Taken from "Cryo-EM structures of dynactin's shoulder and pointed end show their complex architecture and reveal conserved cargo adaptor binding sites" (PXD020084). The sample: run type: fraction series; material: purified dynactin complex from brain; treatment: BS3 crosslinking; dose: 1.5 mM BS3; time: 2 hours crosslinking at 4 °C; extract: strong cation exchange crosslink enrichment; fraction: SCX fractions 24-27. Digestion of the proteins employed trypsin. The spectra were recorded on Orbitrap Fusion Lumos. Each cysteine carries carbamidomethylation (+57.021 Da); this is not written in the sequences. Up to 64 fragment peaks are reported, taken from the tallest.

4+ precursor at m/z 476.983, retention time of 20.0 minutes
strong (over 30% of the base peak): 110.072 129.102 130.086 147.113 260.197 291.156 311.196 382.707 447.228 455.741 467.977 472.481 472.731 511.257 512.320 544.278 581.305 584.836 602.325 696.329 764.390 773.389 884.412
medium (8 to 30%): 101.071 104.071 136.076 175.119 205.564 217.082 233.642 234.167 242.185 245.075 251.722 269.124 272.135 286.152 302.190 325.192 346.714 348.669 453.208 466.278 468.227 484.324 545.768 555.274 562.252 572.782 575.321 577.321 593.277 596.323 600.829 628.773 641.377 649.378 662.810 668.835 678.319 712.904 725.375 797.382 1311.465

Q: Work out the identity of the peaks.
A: {"y1 +K": 147.11, "y3 +RY": 466.28, "y3^2": 233.64, "y4 +D": 581.31, "y4^2": 291.16, "y5 +D": 696.33, "y5^2": 348.67, "y6 +T": 797.38, "y7 +S": 884.41, "y10^2 +DEQ": 628.77, "b2 +ER": 286.15, "b4 +LL": 512.32, "b5 +H": 649.38, "b5^2": 325.19, "b6^2 +D": 382.71, "b7^2 +E": 447.23, "b8^2 +Q": 511.26, "b11^2 +STD": 662.81, "y1-18": 129.10, "y1-17": 130.09, "y5-18": 678.32, "y9-18^2": 562.25, "b2-17": 269.12, "b9-18^2": 545.77, "a4": 484.32, "p-18^4": 472.48, "p-17^4": 472.73, "TD internal": 217.08, "DE internal": 245.08, "DR internal": 272.14, "imm(Q)": 101.07, "imm(H)": 110.07, "imm(Y)": 136.08}

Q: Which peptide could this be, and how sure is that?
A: ERLLHDEQSTDDRYK - very high, 99%

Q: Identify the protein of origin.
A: Isoform 3 of Girdin (CCDC88A, Q3V6T2-3), residues 940 to 954 (not unique: other genes encoding it, 1).